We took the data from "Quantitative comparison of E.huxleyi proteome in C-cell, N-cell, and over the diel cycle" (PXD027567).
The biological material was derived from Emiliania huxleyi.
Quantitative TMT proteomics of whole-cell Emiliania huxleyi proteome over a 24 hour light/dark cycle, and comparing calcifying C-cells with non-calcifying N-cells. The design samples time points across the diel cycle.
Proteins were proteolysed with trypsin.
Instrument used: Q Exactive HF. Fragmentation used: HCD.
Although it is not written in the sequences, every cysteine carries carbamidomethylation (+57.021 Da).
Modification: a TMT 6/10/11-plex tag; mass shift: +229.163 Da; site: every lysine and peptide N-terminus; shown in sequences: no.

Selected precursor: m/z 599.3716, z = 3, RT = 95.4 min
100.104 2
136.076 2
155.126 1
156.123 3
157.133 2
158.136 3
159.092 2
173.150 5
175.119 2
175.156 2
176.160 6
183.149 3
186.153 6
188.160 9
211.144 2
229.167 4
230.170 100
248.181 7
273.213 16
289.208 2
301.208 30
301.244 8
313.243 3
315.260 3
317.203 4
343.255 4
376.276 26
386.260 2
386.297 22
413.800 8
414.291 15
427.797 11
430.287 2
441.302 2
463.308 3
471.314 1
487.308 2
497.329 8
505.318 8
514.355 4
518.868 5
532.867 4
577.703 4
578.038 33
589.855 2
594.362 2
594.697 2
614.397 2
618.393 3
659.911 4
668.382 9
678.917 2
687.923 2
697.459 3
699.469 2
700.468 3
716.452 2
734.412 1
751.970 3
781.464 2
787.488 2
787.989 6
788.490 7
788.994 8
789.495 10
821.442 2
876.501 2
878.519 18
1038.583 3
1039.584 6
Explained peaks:
ion	m/z
y1 +K	376.276
y2 +E	505.318
y3 +Y	668.382
y4 +L	781.464
y5 +P	878.519
y6^2+ +K	618.393
b1 +A	301.208
b2 +I	414.291
y2-18	487.308
b3-64	497.329
a1	273.213
a2	386.297
precursor-64^3+	578.038
imm. Y	136.076
tag ion	230.170
Call: AIM[Oxidation]KPLYEK
Posterior probability: 99%
Mods: oxidation on M3; Formula: C75[13C]12H145N14[15N]3O20S; Monoisotopic mass: 1795.0886 Da; Precursor mass error: +2.4 ppm; Matched intensity: 59%; Order not fixed by the main ion series: none